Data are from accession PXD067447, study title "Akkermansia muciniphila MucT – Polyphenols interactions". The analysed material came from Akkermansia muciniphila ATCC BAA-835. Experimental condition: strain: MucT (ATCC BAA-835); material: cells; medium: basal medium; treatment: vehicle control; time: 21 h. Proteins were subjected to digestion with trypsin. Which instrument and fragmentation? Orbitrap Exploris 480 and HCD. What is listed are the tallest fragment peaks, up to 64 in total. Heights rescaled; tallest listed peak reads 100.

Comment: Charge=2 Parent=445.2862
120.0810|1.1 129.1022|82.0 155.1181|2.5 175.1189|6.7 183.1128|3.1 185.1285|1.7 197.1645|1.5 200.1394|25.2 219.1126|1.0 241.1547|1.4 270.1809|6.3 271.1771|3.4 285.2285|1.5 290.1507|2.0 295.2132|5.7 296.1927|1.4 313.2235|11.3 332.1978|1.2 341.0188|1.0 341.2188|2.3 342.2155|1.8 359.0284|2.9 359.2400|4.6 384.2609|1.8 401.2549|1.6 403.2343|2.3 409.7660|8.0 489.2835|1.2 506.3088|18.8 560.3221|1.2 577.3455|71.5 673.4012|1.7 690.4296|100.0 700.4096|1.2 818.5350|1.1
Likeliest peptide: AKIAFALR 0.99
Modifications: none | Chemical formula: C42H72N12O9 | Theoretical neutral mass: 888.5545 Da | Intensity explained: 73% | Backbone bonds with an ion: 6 of 7 | Protein match: Carboxyl transferase (Amuc_0201, B2UM96) | Protein positions: 495-502 | Protein's organism: Akkermansia muciniphila | Observed mass: 888.558 Da | Order taken from the database: A6-L7
Peak annotations:
175.1189,y1
359.2400,y3
506.3088,y4
577.3455,y5
690.4296,y6
409.7660,y7^2
200.1394,b2
313.2235,b3
384.2609,b4
271.1771,y2-17
342.2155,y3-17
489.2835,y4-17
560.3221,y5-17
673.4012,y6-17
401.2549,y7-17^2
183.1128,b2-17
295.2132,b3-18
285.2285,a3
185.1285,int IA
219.1126,int AF
290.1507,int AFA
332.1978,int IAF
403.2343,int IAFA
120.0810,Imm-F